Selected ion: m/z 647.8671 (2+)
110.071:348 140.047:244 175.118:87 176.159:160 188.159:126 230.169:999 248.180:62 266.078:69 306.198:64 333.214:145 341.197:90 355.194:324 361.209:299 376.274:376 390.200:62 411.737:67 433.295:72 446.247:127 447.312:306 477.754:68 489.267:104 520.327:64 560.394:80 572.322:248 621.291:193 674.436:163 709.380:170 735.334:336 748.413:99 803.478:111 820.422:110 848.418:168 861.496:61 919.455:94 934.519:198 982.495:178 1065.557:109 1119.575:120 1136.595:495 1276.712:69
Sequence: (+229.16)-MMENIAK(+229.16) (prob. 99%)
PTMs: a TMT 6/10/11-plex tag on the N-terminus and a TMT 6/10/11-plex tag on K7
Theoretical neutral mass: 1293.7191 Da
Mass error: +0.5 ppm
Share of listed intensity explained: 49%
Cleavages seen: 6 of 6
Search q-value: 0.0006
Measured neutral mass: 1293.720 Da
Stretches of unproven order: none
Annotation:
mz,ion
230.169,tag ion
376.274,y1
735.334,b4
447.312,y2
361.209,b1
934.519,y6
621.291,b3
848.418,b5
674.436,y4
333.214,a1
803.478,y5
820.422,a5
919.455,b6
560.394,y3

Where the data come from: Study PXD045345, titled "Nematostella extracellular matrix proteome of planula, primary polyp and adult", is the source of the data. In terms of species, the sample is from Nematostella vectensis. Digestion: trypsin. Data acquired on Q Exactive.